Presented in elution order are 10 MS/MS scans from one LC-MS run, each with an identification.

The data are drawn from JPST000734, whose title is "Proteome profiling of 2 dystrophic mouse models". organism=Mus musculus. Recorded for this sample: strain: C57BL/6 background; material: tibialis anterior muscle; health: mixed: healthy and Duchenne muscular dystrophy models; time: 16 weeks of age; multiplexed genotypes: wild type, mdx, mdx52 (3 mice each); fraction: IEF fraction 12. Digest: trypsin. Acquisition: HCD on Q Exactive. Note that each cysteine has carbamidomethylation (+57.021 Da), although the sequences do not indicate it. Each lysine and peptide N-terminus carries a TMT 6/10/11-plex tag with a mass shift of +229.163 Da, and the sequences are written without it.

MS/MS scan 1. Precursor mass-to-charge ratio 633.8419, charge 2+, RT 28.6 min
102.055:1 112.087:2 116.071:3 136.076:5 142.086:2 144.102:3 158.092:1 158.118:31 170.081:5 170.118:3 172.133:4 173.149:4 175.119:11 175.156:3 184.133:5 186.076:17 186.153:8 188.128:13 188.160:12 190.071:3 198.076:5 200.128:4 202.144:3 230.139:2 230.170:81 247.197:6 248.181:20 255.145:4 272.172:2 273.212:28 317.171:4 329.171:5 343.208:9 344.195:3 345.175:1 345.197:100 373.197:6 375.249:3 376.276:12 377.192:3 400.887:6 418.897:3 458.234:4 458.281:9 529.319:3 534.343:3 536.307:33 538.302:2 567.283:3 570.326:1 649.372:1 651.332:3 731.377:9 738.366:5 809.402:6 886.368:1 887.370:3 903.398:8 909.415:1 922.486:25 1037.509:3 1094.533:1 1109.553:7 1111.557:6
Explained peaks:
* 376.276 = y1
* 536.307 = y2
* 651.332 = y3
* 738.366 = y4
* 809.402 = y5
* 922.486 = y6
* 345.197 = b1
* 458.281 = b2
* 529.319 = b3
* 731.377 = b5
* 230.170 = whole tag
Putative peptide: N(deam)IASDCK (confidence 99%)
Precursor mass error: +0.1 ppm
Bonds covered: 6 of 6
Protein: Nebulin (Neb, A0A571BF58)
Measured neutral mass: 1265.669 Da

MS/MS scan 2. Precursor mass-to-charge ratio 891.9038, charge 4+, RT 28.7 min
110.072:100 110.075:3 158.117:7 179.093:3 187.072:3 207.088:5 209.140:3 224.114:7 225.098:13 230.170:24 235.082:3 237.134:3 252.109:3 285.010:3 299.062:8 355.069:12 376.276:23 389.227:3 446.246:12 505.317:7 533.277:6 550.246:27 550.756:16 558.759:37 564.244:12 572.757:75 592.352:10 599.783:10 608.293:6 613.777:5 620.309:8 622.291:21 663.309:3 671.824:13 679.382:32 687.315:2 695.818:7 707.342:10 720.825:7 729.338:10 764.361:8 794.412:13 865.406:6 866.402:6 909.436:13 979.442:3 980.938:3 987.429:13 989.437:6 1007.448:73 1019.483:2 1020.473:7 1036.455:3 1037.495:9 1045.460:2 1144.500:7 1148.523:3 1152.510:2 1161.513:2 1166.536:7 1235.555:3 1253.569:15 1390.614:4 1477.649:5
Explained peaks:
* 376.276 = y1
* 505.317 = y2
* 592.352 = y3
* 679.382 = y4
* 794.412 = y5
* 909.436 = y6
* 1037.495 = y7
* 1166.536 = y8
* 1253.569 = y9
* 695.818 = y10^2
* 1477.649 = y11
* 989.437 = y16^2
* 446.246 = b2
* 533.277 = b3
* 620.309 = b4
* 707.342 = b5
* 764.361 = b6
* 1007.448 = b8
* 1144.500 = b9
* 572.757 = b9^2
* 622.291 = b10^2
* 671.824 = b11^2
* 729.338 = b12^2
* 987.429 = b17^2
* 1019.483 = y7-H2O
* 1020.473 = y7-NH3
* 1148.523 = y8-H2O
* 1235.555 = y9-H2O
* 980.938 = y16-NH3^2
* 1045.460 = y17-NH3^2
* 1152.510 = y19-NH3^2
* 564.244 = b9-NH3^2
* 613.777 = b10-NH3^2
* 663.309 = b11-NH3^2
* 720.825 = b12-NH3^2
* 187.072 = int GE
* 207.088 = int SH-H2O
* 209.140 = int HV-CO
* 224.114 = int NH-CO
* 225.098 = int SH
* 237.134 = int HV
* 252.109 = int NH
* 110.072 = immonium H
* 230.170 = whole tag
Putative peptide: SESSSGENHVVDEGSQDLSHSEQDDSSEK picked at isotope +1 (confidence 99%)
Bonds covered: 23 of 28
Measured neutral mass: 3563.586 Da (M+1 peak)

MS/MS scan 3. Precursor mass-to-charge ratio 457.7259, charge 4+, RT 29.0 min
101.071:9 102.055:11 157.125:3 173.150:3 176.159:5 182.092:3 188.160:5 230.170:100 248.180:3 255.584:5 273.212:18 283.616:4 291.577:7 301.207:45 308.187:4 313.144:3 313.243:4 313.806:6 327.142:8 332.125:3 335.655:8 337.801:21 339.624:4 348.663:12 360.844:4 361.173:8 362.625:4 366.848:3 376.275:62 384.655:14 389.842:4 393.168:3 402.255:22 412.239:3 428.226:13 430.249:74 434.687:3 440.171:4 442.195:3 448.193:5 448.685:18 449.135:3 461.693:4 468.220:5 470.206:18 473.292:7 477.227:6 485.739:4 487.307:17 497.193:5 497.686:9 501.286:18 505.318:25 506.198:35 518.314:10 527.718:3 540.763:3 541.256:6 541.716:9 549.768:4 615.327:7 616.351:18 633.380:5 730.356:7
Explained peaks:
* 376.275 = y1
* 505.318 = y2
* 633.380 = y3
* 485.739 = y6^2
* 549.768 = y7^2
* 301.207 = b1
* 430.249 = b2
* 501.286 = b3
* 615.327 = b4
* 730.356 = b5
* 487.307 = y2-H2O
* 616.351 = y3-NH3
* 308.187 = y3-H2O^2
* 477.227 = y6-NH3^2
* 540.763 = y7-H2O^2
* 541.256 = y7-NH3^2
* 412.239 = b2-H2O
* 273.212 = a1
* 402.255 = a2
* 473.292 = a3
* 101.071 = immonium Q
* 102.055 = immonium E
* 230.170 = whole tag
Putative peptide: AEANDQDAIQEK with a calcium ion in place of two protons (+37.947 Da); the site is not settled (confidence 90%)
Protein: Myotilin (Myot, Q9JIF9)
Measured neutral mass: 1826.874 Da

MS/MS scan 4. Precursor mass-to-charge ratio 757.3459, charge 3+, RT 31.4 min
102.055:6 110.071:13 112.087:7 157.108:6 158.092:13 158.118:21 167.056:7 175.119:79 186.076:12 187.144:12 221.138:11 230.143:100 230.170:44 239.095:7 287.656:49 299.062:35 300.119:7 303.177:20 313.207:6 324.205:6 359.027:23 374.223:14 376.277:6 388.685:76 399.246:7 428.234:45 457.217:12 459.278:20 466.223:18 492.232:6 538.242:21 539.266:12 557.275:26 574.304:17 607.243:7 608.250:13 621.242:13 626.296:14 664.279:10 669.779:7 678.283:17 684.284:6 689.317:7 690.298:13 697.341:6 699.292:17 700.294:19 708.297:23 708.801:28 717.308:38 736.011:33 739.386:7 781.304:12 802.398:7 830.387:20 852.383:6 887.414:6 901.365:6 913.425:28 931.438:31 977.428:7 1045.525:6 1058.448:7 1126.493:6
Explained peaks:
* 175.119 = y1
* 459.278 = y3
* 230.143 = y3^2
* 574.304 = y4
* 287.656 = y4^2
* 388.685 = y6^2
* 538.242 = y9^2
* 492.232 = b2
* 781.304 = b4
* 157.108 = y1-H2O
* 158.092 = y1-NH3
* 313.207 = y2-H2O
* 557.275 = y4-NH3
* 1058.448 = y9-NH3
* 428.234 = b2-CH4SO
* 717.308 = b4-CH4SO
* 830.387 = b5-CH4SO
* 931.438 = b6-CH4SO
* 977.428 = b6-H2O
* 736.011 = p-CH4SO^3
* 300.119 = int PSD
* 102.055 = immonium E
* 112.087 = immonium R-NH3
* 230.170 = whole tag
Putative peptide: M(ox)DECLTISPSDSDDQRR (confidence 90%)
Precursor mass error: +0.2 ppm
Bonds covered: 7 of 16
Protein: Ryanodine receptor 1 (Ryr1, E9PZQ0)
Measured neutral mass: 2269.016 Da
Specificity: one end was not made by the enzyme

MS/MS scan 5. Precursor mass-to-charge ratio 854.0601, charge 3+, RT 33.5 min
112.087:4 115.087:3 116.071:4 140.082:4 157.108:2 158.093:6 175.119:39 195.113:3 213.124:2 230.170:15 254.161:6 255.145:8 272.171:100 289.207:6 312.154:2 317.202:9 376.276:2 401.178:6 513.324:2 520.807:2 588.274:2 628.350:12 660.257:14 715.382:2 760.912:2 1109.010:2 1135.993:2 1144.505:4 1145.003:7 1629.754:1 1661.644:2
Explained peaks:
* 175.119 = y1
* 272.171 = y2
* 317.202 = b1
* 513.324 = b3
* 628.350 = b4
* 715.382 = b5
* 1144.505 = b20^2
* 157.108 = y1-H2O
* 158.093 = y1-NH3
* 254.161 = y2-H2O
* 255.145 = y2-NH3
* 1135.993 = b20-NH3^2
* 289.207 = a1
* 312.154 = int PVD
* 401.178 = int DRE
* 112.087 = immonium R-NH3
* 230.170 = whole tag
* 1145.003 = b20^2 isotope
Putative peptide: SPVDSLSSSSSSYDGSDREDPR picked at isotope +1 (confidence 90%)
Bonds covered: 6 of 21
Protein: Myocyte-specific enhancer factor 2A (Mef2a, Q60929)
Measured neutral mass: 2559.158 Da (M+1 peak)

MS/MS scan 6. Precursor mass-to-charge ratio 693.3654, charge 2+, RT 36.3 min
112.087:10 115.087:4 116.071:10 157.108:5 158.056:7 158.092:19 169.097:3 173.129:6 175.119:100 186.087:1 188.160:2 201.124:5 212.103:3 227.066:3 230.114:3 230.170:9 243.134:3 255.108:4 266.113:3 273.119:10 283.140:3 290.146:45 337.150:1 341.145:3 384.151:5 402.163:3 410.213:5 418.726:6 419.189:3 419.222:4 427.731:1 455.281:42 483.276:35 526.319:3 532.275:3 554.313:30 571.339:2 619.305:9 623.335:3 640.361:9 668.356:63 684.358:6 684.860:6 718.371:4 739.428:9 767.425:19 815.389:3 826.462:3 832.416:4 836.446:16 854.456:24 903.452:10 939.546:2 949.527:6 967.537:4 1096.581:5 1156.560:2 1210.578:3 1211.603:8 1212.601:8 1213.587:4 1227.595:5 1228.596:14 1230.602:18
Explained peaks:
* 175.119 = y1
* 290.146 = y2
* 419.189 = y3
* 532.275 = y4
* 619.305 = y5
* 718.371 = y6
* 832.416 = y7
* 903.452 = y8
* 483.276 = b3
* 554.313 = b4
* 668.356 = b5
* 767.425 = b6
* 854.456 = b7
* 967.537 = b8
* 1096.581 = b9
* 1211.603 = b10
* 157.108 = y1-H2O
* 158.092 = y1-NH3
* 273.119 = y2-NH3
* 402.163 = y3-NH3
* 815.389 = y7-NH3
* 836.446 = b7-H2O
* 949.527 = b8-H2O
* 455.281 = a3
* 526.319 = a4
* 640.361 = a5
* 739.428 = a6
* 826.462 = a7
* 939.546 = a8
* 684.358 = p-H2O^2
* 173.129 = int SI-CO
* 186.087 = int AN
* 201.124 = int SI
* 243.134 = int IE
* 112.087 = immonium R-NH3
* 230.170 = whole tag
* 684.860 = p-H2O^2 isotope
* 1212.601 = b10 isotope
Putative peptide: D(-h2o)GVANVSIEDR (confidence 85%)
Precursor mass error: +0.9 ppm
Bonds covered: 8 of 10
Protein: Superoxide dismutase [Cu-Zn] (Sod1, P08228)
Measured neutral mass: 1384.716 Da

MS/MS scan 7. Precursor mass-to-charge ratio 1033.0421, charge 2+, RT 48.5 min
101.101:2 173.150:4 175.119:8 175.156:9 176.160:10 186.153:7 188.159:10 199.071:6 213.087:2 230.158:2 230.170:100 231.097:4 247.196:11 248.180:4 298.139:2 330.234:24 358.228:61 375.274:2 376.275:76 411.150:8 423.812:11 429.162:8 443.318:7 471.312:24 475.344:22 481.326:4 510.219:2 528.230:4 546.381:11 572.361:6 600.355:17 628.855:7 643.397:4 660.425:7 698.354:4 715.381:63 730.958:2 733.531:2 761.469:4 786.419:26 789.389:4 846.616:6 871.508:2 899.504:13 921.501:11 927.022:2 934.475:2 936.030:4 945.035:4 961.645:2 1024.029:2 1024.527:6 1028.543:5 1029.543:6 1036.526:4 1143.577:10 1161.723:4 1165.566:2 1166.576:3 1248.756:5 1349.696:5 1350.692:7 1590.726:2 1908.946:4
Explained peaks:
* 376.275 = y1
* 475.344 = y2
* 546.381 = y3
* 660.425 = y4
* 761.469 = y5
* 921.501 = y6
* 1036.526 = y7
* 1165.566 = y8
* 1349.696 = y10
* 358.228 = b1
* 471.312 = b2
* 600.355 = b3
* 715.381 = b4
* 786.419 = b5
* 899.504 = b6
* 1028.543 = b7
* 1143.577 = b8
* 643.397 = y4-NH3
* 698.354 = b4-NH3
* 330.234 = a1
* 443.318 = a2
* 572.361 = a3
* 871.508 = a6
* 1024.029 = p-NH3^2
* 230.170 = whole tag
* 1024.527 = p-NH3^2 isotope
* 1029.543 = b7 isotope
* 1166.576 = y8 isotope
* 1350.692 = y10 isotope
Putative peptide: QLEDAIEDCTNAVK picked at isotope +1 (confidence 99%)
Bonds covered: 13 of 13
Protein: DnaJ homolog subfamily C member 7 (Dnajc7, Q9QYI3)
Measured neutral mass: 2064.070 Da (M+1 peak)

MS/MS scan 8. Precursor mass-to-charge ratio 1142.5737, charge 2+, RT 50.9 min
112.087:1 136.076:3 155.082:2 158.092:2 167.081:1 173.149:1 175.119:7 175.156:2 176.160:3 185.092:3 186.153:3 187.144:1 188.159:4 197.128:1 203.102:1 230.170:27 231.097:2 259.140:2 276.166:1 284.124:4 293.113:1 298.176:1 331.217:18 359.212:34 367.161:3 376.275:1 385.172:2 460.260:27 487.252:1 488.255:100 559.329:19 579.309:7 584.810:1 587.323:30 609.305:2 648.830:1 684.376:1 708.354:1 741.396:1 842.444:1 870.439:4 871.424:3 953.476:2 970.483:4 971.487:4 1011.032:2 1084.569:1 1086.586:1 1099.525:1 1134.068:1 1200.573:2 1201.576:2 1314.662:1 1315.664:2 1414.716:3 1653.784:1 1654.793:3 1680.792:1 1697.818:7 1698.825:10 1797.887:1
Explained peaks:
* 175.119 = y1
* 276.166 = y2
* 579.309 = y5
* 708.354 = y6
* 970.483 = y8
* 1099.525 = y9
* 1200.573 = y10
* 1414.716 = y12
* 1697.818 = y15
* 359.212 = b1
* 488.255 = b2
* 587.323 = b3
* 684.376 = b4
* 741.396 = b5
* 870.439 = b6
* 971.487 = b7
* 1084.569 = b8
* 1314.662 = b10
* 158.092 = y1-NH3
* 259.140 = y2-NH3
* 1680.792 = y15-NH3
* 953.476 = b7-H2O
* 331.217 = a1
* 460.260 = a2
* 559.329 = a3
* 842.444 = a6
* 1134.068 = p-NH3^2
* 155.082 = int PG
* 185.092 = int TT-H2O
* 197.128 = int VP
* 203.102 = int TT
* 231.097 = int ET
* 284.124 = int PGE
* 293.113 = int YE
* 385.172 = int PGET
* 112.087 = immonium R-NH3
* 136.076 = immonium Y
* 230.170 = whole tag
* 1201.576 = y10 isotope
* 1315.664 = b10 isotope
* 1698.825 = y15 isotope
Putative peptide: EEVPGETITEVYETTTTR (confidence 99%)
Precursor mass error: +0.3 ppm
Bonds covered: 14 of 17
Measured neutral mass: 2283.133 Da
Specificity: one end was not made by the enzyme

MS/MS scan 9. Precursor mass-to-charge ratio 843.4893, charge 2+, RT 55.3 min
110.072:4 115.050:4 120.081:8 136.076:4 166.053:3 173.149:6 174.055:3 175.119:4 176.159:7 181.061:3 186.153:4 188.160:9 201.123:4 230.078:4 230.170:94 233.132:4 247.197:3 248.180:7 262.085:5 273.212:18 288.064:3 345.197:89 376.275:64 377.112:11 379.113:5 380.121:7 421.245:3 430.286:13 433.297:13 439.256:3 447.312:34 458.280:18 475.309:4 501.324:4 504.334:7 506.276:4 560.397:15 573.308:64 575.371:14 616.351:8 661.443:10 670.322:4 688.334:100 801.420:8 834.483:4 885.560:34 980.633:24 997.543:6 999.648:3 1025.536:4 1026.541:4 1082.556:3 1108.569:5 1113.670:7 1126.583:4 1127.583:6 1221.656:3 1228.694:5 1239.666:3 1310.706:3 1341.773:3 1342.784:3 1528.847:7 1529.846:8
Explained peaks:
* 376.275 = y1
* 447.312 = y2
* 560.397 = y3
* 661.443 = y4
* 885.560 = y6
* 1113.670 = y8
* 1228.694 = y9
* 1341.773 = y10
* 345.197 = b1
* 458.280 = b2
* 573.308 = b3
* 688.334 = b4
* 801.420 = b5
* 1025.536 = b7
* 1126.583 = b8
* 1239.666 = b9
* 1310.706 = b10
* 980.633 = y7-H2O
* 670.322 = b4-H2O
* 1108.569 = b8-H2O
* 1221.656 = b9-H2O
* 430.286 = a2
* 997.543 = a7
* 834.483 = p-H2O^2
* 439.256 = int LE(-h2o)LT
* 230.170 = whole tag
* 1026.541 = b7 isotope
* 1127.583 = b8 isotope
* 1342.784 = y10 isotope
Putative peptide: DIDDLE(-h2o)LTLAK (confidence 90%)
Precursor mass error: -0.7 ppm
Bonds covered: 9 of 10
Measured neutral mass: 1684.964 Da

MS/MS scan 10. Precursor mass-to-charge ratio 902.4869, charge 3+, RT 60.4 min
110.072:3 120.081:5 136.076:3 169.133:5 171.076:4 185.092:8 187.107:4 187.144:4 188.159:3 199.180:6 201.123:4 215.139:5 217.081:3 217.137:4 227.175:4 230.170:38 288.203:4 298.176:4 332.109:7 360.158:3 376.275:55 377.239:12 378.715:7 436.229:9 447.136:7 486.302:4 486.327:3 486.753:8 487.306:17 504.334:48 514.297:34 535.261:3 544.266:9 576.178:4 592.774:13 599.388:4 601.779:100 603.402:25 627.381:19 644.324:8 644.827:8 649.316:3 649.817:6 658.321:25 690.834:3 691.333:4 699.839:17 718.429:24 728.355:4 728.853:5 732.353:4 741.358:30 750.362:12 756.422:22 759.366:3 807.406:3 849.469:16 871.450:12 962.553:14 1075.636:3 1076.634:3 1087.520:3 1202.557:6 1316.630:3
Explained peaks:
* 376.275 = y1
* 504.334 = y2
* 603.402 = y3
* 718.429 = y4
* 849.469 = y5
* 962.553 = y6
* 1075.636 = y7
* 377.239 = b1
* 514.297 = b2
* 627.381 = b3
* 756.422 = b4
* 378.715 = b4^2
* 871.450 = b5
* 436.229 = b5^2
* 486.753 = b6^2
* 1087.520 = b7
* 544.266 = b7^2
* 1202.557 = b8
* 601.779 = b8^2
* 658.321 = b9^2
* 759.366 = b11^2
* 487.306 = y2-NH3
* 535.261 = b7-H2O^2
* 592.774 = b8-H2O^2
* 649.316 = b9-H2O^2
* 699.839 = b10-H2O^2
* 750.362 = b11-H2O^2
* 486.302 = a2
* 599.388 = a3
* 187.144 = int LT-CO
* 199.180 = int LI-CO
* 215.139 = int LT
* 217.081 = int N(deam)T
* 227.175 = int LI
* 332.109 = int N(deam)TD
* 360.158 = int IMD
* 447.136 = int N(deam)TDD
* 110.072 = immonium H
* 120.081 = immonium F
* 230.170 = whole tag
* 1076.634 = y7 isotope
Putative peptide: FHIEN(deam)TDDLTTLIIMDVQK (confidence 99%)
Precursor mass error: -0.4 ppm
Bonds covered: 17 of 18
Protein: Titin (Ttn, A2ASS6)
Measured neutral mass: 2704.439 Da